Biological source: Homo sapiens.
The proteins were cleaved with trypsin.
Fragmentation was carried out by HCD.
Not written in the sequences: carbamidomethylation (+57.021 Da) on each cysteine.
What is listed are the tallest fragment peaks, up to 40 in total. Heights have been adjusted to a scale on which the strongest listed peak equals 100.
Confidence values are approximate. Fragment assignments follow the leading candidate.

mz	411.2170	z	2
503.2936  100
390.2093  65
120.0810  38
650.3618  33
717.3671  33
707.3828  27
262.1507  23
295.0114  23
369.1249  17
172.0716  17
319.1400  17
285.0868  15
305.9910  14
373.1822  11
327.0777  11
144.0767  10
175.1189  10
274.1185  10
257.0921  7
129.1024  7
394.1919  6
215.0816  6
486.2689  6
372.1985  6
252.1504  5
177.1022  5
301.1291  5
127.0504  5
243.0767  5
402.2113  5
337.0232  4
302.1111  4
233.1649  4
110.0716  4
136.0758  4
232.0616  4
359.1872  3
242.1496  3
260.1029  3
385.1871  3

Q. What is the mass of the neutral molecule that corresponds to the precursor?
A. With 1.00728 as the proton mass, (m/z − 1.00728) × 2 = 820.419 Da.

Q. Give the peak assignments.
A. y1 (175.1189); y2 (262.1507); y3 (390.2093); y4 (503.2936); y4++ (252.1504); y5 (650.3618); y6 (707.3828); b2 (172.0716); b3 (319.1400); y3-H2O (372.1985); y3-NH3 (373.1822); y4-NH3 (486.2689); b3-H2O (301.1291); b3-NH3 (302.1111); a2 (144.0767); p-H2O++ (402.2113); internal LQ (242.1496); imm(F) (120.0810)

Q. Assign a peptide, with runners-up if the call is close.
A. NGFLQSR (confidence 99%)

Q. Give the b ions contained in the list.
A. b2 and b3.

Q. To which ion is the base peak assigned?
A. m/z 503.2936 is identified as y4, representing the last 4 residues (LQSR), charge 1+.

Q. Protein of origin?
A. Vasculin-like protein 1 (GPBP1L1, Q9HC44), residues 433 to 439.